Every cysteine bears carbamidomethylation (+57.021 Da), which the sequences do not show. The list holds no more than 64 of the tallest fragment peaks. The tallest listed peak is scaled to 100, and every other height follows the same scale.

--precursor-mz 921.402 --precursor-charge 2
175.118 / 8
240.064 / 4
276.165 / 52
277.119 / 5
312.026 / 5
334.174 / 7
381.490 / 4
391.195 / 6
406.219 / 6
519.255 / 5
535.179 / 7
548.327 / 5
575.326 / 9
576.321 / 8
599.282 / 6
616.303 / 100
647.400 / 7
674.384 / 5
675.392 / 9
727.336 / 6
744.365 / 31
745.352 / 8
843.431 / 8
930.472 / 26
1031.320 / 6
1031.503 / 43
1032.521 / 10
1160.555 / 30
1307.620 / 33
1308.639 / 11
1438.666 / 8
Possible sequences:
#1 DSSGGMFETSVQPQDTR, probability 99%
Modifications: none
Molecular formula: C74H116N22O31S
Share of listed intensity explained: 78%
Residues the ladder does not order: D1-G5
Peak annotations:
* 175.118 = y1
* 276.165 = y2
* 277.119 = int FE
* 391.195 = y3
* 519.255 = y4
* 535.179 = b6
* 599.282 = y5-NH3
* 616.303 = y5
* 727.336 = y6-NH3
* 744.365 = y6
* 843.431 = y7
* 930.472 = y8
* 1031.503 = y9
* 1160.555 = y10
* 1307.620 = y11
* 1438.666 = y12

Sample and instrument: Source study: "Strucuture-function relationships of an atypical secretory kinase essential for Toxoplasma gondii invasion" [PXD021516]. Organism of origin: Toxoplasma gondii GT1. Peptides were produced with trypsin as the protease. The mass spectrometer was Q Exactive Plus.